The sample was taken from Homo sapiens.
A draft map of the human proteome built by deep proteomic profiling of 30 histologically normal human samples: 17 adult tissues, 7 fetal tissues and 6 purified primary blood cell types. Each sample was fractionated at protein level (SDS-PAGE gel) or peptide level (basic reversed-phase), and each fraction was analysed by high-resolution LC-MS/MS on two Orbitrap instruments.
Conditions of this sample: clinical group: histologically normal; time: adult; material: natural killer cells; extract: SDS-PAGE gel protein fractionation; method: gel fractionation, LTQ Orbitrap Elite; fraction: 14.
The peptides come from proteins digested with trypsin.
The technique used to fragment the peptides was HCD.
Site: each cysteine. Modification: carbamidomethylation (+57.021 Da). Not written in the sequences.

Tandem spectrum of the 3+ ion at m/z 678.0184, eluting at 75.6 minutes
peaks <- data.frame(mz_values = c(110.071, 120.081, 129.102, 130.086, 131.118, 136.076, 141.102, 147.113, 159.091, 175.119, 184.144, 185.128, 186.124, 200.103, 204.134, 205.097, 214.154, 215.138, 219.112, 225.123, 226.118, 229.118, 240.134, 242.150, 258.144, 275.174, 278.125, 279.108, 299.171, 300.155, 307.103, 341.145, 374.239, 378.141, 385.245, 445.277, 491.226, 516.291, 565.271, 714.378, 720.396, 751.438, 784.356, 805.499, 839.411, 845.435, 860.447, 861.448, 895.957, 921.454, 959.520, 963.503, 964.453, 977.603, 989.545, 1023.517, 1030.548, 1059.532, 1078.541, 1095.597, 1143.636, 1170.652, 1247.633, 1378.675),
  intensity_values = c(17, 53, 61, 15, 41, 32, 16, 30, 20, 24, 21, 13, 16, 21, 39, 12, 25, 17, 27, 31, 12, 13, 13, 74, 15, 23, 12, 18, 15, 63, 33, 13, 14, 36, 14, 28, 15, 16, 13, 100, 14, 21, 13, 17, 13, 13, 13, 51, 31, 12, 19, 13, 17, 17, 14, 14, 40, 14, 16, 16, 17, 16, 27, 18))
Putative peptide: IQIADLMEEKFPGDAGLGK
Conf.: 0.99
Chemical formula: C90H146N22O29S
Calculated mass: 2031.0347 Da
Intensity explained: 51%
Protein: Pyrin and HIN domain-containing protein 1 (PYHIN1, Q6K0P9)
Organism: Homo sapiens
Residues the ladder does not order: I1-Q2, A4-L6, P12-D14, G16-L17
Fragment matches: {"y1": 147.113, "y2": 204.134, "y4": 374.239, "y5": 445.277, "y8": 714.378, "y9": 861.448, "y10": 989.545, "y12": 1247.633, "y13": 1378.675, "y16++": 839.411, "y17++": 895.957, "b2": 242.150, "y1-H2O": 129.102, "y1-NH3": 130.086, "y2-H2O": 186.124, "b2-NH3": 225.123, "a2": 214.154, "int(IA)": 185.128, "int(DL)": 229.118, "int(EK-H2O)": 240.134, "int(EK)": 258.144, "int(AGLG)": 299.171, "int(IAD)": 300.155, "int(PGDA)": 341.145, "imm(F)": 120.081}